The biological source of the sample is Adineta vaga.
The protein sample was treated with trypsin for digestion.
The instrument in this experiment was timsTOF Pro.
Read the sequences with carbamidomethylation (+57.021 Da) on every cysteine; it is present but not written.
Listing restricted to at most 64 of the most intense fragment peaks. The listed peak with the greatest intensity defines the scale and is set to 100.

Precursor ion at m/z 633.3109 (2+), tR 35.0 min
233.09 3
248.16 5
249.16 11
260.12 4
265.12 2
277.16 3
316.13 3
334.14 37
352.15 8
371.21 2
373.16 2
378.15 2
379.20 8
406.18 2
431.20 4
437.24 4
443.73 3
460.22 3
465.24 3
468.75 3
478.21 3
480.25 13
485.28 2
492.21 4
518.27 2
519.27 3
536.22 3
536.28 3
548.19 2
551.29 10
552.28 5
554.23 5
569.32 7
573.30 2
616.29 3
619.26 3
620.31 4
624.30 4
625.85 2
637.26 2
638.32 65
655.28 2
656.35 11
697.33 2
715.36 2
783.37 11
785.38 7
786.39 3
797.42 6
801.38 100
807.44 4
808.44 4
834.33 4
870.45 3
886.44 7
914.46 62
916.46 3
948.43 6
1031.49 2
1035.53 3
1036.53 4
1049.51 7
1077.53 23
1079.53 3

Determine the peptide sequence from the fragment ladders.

Converting the precursor at m/z 633.3109 (2+) to neutral mass gives 1264.607 Da.

y series from the C-terminal end, starting value H2O + H+ (19.018):
y2 248.16: +229.14 = a gap consistent with K + T
y3 379.20: +131.04 = M
y4 480.25: +101.05 = T
y5 551.29: +71.04 = A
y6 638.32: +87.03 = S
y7 801.38: +163.06 = Y
y8 914.46: +113.08 = L/I
y9 1077.53: +163.07 = Y
Intact peptide (MH+) less the final y ion: 188.08 = a gap consistent with S + T

b series (read from the N-terminus; start 1.007, a proton):
b? 352.15: +351.14 = unidentified residues
b? 465.24: +113.09 = L/I

Sequence with mass gaps: [188.08]YLYSATM[229.14]. I and L are not distinguished.

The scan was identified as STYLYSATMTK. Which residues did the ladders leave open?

ST weighs 188.080, for the gap of 188.08.
TK weighs 229.143, for the gap of 229.14.
The whole peptide comes to 1264.601 Da, against 1264.607 measured.

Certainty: confident, 99%
Peak annotations:
y2	248.16
y3	379.20
y4	480.25
y5	551.29
y6	638.32
y7	801.38
y8	914.46
y9	1077.53
b3	352.15
b4	465.24
y6-H2O	620.31
y7-H2O	783.37
b3-H2O	334.14
parent-H2O++	624.30
internal-YL-CO	249.16
internal-SAT	260.12
internal-TY	265.12
internal-YL	277.16
Likely interfering peptide: MVTHFVQEFK, 2+, precursor 633.32. Ions: b5 616.29, b6 715.36, y6 797.42, y8 1035.53